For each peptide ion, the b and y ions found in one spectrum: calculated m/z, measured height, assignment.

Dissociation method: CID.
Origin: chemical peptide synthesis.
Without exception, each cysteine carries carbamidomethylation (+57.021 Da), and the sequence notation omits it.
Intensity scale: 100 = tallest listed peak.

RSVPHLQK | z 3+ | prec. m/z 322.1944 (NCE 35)
147.113 <14> y1 | 194.631 <2> y3²⁺ | 220.634 <4> b4²⁺ | 244.140 <29> b2 | 263.161 <4> y4²⁺ | 275.171 <46> y2
289.164 <100> b5²⁺ | 311.687 <34> y5²⁺ | 343.209 <55> b3 | 345.706 <29> b6²⁺ | 361.221 <3> y6²⁺ | 388.255 <59> y3
404.737 <1> y7²⁺ | 409.735 <58> b7²⁺ | 440.262 <28> b4 | 525.314 <16> y4 | 577.320 <14> b5 | 622.367 <4> y5
690.405 <2> b6

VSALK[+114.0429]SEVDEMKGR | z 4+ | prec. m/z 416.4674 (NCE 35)
175.119 <1> y1 | 187.108 <10> b2 | 232.140 <3> y2 | 246.142 <11> y4²⁺ | 258.145 <4> b3 | 307.187 <10> b5²⁺
310.663 <4> y5²⁺ | 350.703 <10> b6²⁺ | 360.235 <6> y3 | 368.176 <15> y6²⁺ | 371.229 <8> b4 | 431.547 <29> y10³⁺
469.242 <17> y11³⁺ | 477.910 <2> b12³⁺ | 482.232 <16> y8²⁺ | 491.276 <5> y4 | 492.921 <100> y12³⁺ | 496.917 <2> b13³⁺
522.272 <93> b9²⁺ | 525.748 <57> y9²⁺ | 586.793 <2> b10²⁺ | 613.367 <4> b5 | 620.318 <3> y5 | 646.817 <5> y10²⁺
703.359 <2> y11²⁺ | 735.345 <2> y6

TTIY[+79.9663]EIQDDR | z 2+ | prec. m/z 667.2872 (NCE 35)
203.103 <2> b2 | 290.146 <15> y2 | 316.187 <2> b3 | 405.173 <27> y3 | 509.698 <1> y7²⁺ | 533.231 <39> y4
559.216 <15> b4 | 566.240 <100> y8²⁺ | 616.763 <10> y9²⁺ | 646.315 <16> y5 | 688.259 <6> b5 | 775.358 <22> y6
801.343 <11> b6 | 929.402 <14> b7 | 1018.388 <44> y7 | 1044.429 <9> b8 | 1131.472 <20> y8 | 1159.455 <6> b9

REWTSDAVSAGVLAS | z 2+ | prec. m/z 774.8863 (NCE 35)
286.151 <2> b2 | 290.171 <3> y3 | 389.239 <2> y4 | 423.691 <1> b7²⁺ | 446.261 <3> y5 | 472.230 <2> b3
473.225 <1> b8²⁺ | 516.741 <2> b9²⁺ | 517.298 <4> y6 | 552.259 <3> b10²⁺ | 573.278 <5> b4 | 580.770 <13> b11²⁺
604.330 <18> y7 | 630.304 <47> b12²⁺ | 660.310 <4> b5 | 686.846 <68> b13²⁺ | 703.398 <5> y8 | 722.365 <100> b14²⁺
846.374 <5> b7 | 945.442 <42> b8 | 1032.474 <10> b9 | 1103.512 <13> b10 | 1160.533 <7> b11 | 1259.601 <22> b12
1372.686 <2> b13

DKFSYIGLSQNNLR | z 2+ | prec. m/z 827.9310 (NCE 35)
244.129 <1> b2 | 288.203 <1> y2 | 391.198 <6> b3 | 402.246 <2> y3 | 478.230 <4> b4 | 516.289 <9> y4
627.312 <2> b11²⁺ | 641.293 <13> b5 | 644.347 <12> y5 | 706.370 <2> y12²⁺ | 731.379 <46> y6 | 754.377 <33> b6
770.418 <31> y13²⁺ | 811.398 <7> b7 | 844.464 <15> y7 | 901.485 <100> y8 | 924.483 <21> b8 | 1011.515 <6> b9
1014.569 <46> y9 | 1139.573 <4> b10 | 1177.632 <16> y10 | 1253.616 <2> b11 | 1264.664 <26> y11 | 1367.659 <2> b12
1411.733 <14> y12 | 1480.743 <3> b13

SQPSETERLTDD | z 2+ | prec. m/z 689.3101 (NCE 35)
216.098 <8> b2 | 249.072 <1> y2 | 350.119 <2> y3 | 463.203 <4> y4 | 489.722 <1> y8²⁺ | 529.225 <1> b5
565.278 <6> b10²⁺ | 581.765 <100> y10²⁺ | 619.305 <3> y5 | 622.791 <11> b11²⁺ | 630.273 <1> b6 | 748.347 <2> y6
849.395 <4> y7 | 915.417 <3> b8 | 978.437 <2> y8 | 1028.501 <6> b9 | 1065.469 <1> y9 | 1129.548 <5> b10
1162.522 <55> y10

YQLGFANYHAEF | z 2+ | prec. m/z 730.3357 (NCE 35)
292.129 <43> b2 | 295.129 <1> y2 | 366.166 <2> y3 | 405.213 <16> b3 | 462.235 <3> b4 | 499.722 <5> y8²⁺
503.225 <11> y4 | 528.233 <2> y9²⁺ | 547.756 <5> b9²⁺ | 583.275 <22> b10²⁺ | 584.775 <9> y10²⁺ | 609.303 <16> b5
647.796 <83> b11²⁺ | 648.804 <7> y11²⁺ | 666.288 <17> y5 | 680.340 <12> b6 | 780.331 <19> y6 | 794.383 <3> b7
851.368 <35> y7 | 957.446 <2> b8 | 998.437 <17> y8 | 1055.458 <72> y9 | 1094.505 <8> b9 | 1165.542 <7> b10
1168.542 <100> y10 | 1294.585 <3> b11

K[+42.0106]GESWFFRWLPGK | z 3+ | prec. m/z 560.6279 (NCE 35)
204.134 <4> y2 | 228.134 <11> b2 | 300.679 <1> y5²⁺ | 301.187 <33> y3 | 357.177 <13> b3 | 378.729 <2> y6²⁺
389.182 <1> b6²⁺ | 414.271 <3> y4 | 444.209 <4> b4 | 452.264 <7> y7²⁺ | 525.798 <13> y8²⁺ | 540.767 <13> b8²⁺
600.350 <2> y5 | 618.837 <17> y9²⁺ | 630.288 <2> b5 | 633.806 <11> b9²⁺ | 662.353 <54> y10²⁺ | 690.348 <14> b10²⁺
726.875 <63> y11²⁺ | 738.875 <1> b11²⁺ | 755.385 <100> y12²⁺ | 756.452 <7> y6 | 767.385 <5> b12²⁺ | 777.357 <2> b6
903.520 <3> y7 | 1080.526 <2> b8 | 1266.605 <2> b9 | 1379.690 <2> b10

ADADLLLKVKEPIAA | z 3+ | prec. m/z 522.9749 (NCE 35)
161.092 <5> y2 | 187.071 <8> b2 | 258.108 <1> b3 | 373.135 <1> b4 | 420.745 <2> b8²⁺ | 470.279 <1> b9²⁺
484.811 <3> y9²⁺ | 486.219 <3> b5 | 541.353 <2> y10²⁺ | 597.895 <5> y11²⁺ | 599.304 <8> b6 | 628.366 <2> y6
647.374 <2> b12²⁺ | 655.408 <13> y12²⁺ | 690.927 <81> y13²⁺ | 703.916 <47> b13²⁺ | 712.388 <8> b7 | 727.435 <3> y7
739.435 <100> b14²⁺ | 748.440 <28> y14²⁺ | 840.483 <1> b8 | 939.551 <2> b9

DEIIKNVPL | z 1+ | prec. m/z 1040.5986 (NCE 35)
358.161 <11> b3 | 471.245 <12> b4 | 570.361 <6> y5 | 599.340 <3> b5 | 683.445 <3> y6 | 713.383 <11> b6
796.529 <2> y7 | 812.451 <100> b7 | 909.504 <3> b8 | 925.572 <3> y8

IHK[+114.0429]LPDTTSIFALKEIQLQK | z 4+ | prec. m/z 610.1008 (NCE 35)
235.147 <2> b5³⁺ | 251.150 <32> b2 | 275.171 <3> y2 | 296.183 <9> y7³⁺ | 303.690 <17> b4²⁺ | 315.203 <2> y5²⁺
352.216 <12> b5²⁺ | 357.557 <4> y9³⁺ | 369.865 <1> b9³⁺ | 379.724 <2> y6²⁺ | 388.255 <6> y3 | 406.580 <1> y10³⁺
407.559 <2> b10³⁺ | 409.730 <22> b6²⁺ | 443.771 <11> y7²⁺ | 456.582 <2> b11³⁺ | 460.253 <18> b7²⁺ | 473.285 <2> y12³⁺
480.261 <5> b12³⁺ | 493.288 <17> b3 | 500.314 <10> y8²⁺ | 506.968 <5> y13³⁺ | 510.777 <25> b8²⁺ | 516.314 <11> y4
517.956 <3> b13³⁺ | 535.832 <14> y9²⁺ | 540.650 <9> y14³⁺ | 554.293 <14> b9²⁺ | 560.654 <8> b14³⁺ | 578.993 <10> y15³⁺
603.668 <4> b15³⁺ | 629.398 <15> y5 | 641.363 <5> b16³⁺ | 649.038 <13> y17³⁺ | 665.908 <43> y11²⁺ | 684.370 <7> b11²⁺
703.425 <3> b5 | 709.424 <68> y12²⁺ | 719.888 <23> b12²⁺ | 729.751 <100> y18³⁺ | 758.441 <28> y6 | 759.948 <65> y13²⁺
764.430 <4> b19³⁺ | 775.437 <36> y19³⁺ | 776.430 <26> b13²⁺ | 810.472 <69> y14²⁺ | 818.452 <11> b6 | 840.478 <4> b14²⁺
867.985 <37> y15²⁺ | 886.536 <12> y7 | 904.999 <5> b15²⁺ | 916.512 <84> y16²⁺ | 919.500 <3> b7 | 961.541 <3> b16²⁺
973.054 <3> y17²⁺ | 999.620 <3> y8 | 1020.547 <1> b8 | 1025.570 <5> b17²⁺ | 1070.657 <2> y9 | 1082.112 <1> b18²⁺
1217.725 <1> y10

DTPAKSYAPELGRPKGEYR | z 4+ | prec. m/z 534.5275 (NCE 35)
217.082 <3> b2 | 338.182 <3> y2 | 359.205 <1> y9³⁺ | 434.570 <65> y11³⁺ | 458.249 <3> y12³⁺ | 524.246 <1> y4
538.304 <1> y9²⁺ | 584.313 <2> y15³⁺ | 600.299 <2> b6 | 602.825 <6> y10²⁺ | 607.992 <2> y16³⁺ | 640.343 <100> y17³⁺
651.352 <27> y11²⁺ | 652.341 <6> y5 | 686.870 <1> y12²⁺ | 811.918 <1> y14²⁺ | 834.399 <6> b8 | 834.939 <3> b16²⁺